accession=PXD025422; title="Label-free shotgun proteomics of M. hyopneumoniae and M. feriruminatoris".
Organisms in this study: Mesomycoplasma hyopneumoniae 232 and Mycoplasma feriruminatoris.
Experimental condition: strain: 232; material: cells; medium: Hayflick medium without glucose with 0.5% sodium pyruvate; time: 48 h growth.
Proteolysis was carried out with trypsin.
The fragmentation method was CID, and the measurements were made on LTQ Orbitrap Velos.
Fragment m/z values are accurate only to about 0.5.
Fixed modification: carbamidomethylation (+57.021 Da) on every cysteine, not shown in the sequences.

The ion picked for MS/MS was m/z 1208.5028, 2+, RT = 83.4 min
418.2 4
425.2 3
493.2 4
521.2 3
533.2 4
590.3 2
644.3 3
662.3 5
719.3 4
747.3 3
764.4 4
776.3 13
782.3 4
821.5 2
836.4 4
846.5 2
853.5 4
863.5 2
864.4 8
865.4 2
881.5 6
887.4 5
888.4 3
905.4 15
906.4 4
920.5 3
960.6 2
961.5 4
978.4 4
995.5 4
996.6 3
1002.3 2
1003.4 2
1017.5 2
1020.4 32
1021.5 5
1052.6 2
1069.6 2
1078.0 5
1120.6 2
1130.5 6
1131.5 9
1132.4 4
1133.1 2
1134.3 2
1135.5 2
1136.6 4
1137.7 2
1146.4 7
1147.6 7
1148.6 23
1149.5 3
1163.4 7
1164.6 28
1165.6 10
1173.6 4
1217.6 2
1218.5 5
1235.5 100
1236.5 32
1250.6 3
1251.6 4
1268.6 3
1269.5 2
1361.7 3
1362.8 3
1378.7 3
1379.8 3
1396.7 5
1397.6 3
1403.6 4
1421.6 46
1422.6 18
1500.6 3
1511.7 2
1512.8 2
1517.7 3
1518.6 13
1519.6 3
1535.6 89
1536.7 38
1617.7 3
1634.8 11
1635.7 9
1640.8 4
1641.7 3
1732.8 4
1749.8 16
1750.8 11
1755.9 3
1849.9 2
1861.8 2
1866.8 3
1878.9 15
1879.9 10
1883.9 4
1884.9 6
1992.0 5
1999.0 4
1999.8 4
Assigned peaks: 418.2 is y4, 533.2 is y5 +D, 662.3 is y6 +E, 776.3 is y7 +N, 905.4 is y8 +E, 1020.4 is y9 +D, 1148.6 is y10 +Q, 1235.5 is y11 +S, 1421.6 is y12 +W, 1535.6 is y13 +N, 1634.8 is y14 +V, 1749.8 is y15 +D, 1878.9 is y16 +E, 1078.0 is y18(2+) +YL, 425.2 is b3 +FNY, 782.3 is b6 +LED, 881.5 is b7 +V, 995.5 is b8 +N, 1268.6 is b10 +WS, 1396.7 is b11 +Q, 1511.7 is b12 +D, 1640.8 is b13 +E, 1883.9 is b15 +NE, 644.3 is y6-H2O, 887.4 is y8-H2O, 1130.5 is y10-H2O, 1131.5 is y10-NH3, 1218.5 is y11-NH3, 1403.6 is y12-H2O, 1517.7 is y13-H2O, 1518.6 is y13-NH3, 1617.7 is y14-NH3, 1861.8 is y16-NH3, 521.2 is b4-NH3, 764.4 is b6-H2O, 863.5 is b7-H2O, 864.4 is b7-NH3, 978.4 is b8-NH3, 1164.6 is b9-NH3, 1250.6 is b10-H2O, 1251.6 is b10-NH3, 1378.7 is b11-H2O, 1866.8 is b15-NH3, 853.5 is a7, 865.4 is b7-NH3+i, 906.4 is y8+i, 1021.5 is y9+i, 1132.4 is y10-NH3+i, 1149.5 is y10+i, 1165.6 is b9-NH3+i, 1236.5 is y11+i, 1269.5 is b10+i, 1397.6 is b11+i, 1422.6 is y12+i, 1512.8 is b12+i, 1519.6 is y13-NH3+i, 1536.7 is y13+i, 1635.7 is y14+i, 1641.7 is b13+i, 1750.8 is y15+i, 1879.9 is y16+i, 1884.9 is b15+i
Sequence: FNYLEDVNWSQDENEDADGR
How sure: 99%
Mods: none; Chemical formula: C102H142N28O41; Calculated mass: 2414.9887 Da; Precursor error: +1.0 ppm; Intensity explained: 85%; Cleavages seen: 15 of 19; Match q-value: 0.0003; Organism: Mesomycoplasma hyopneumoniae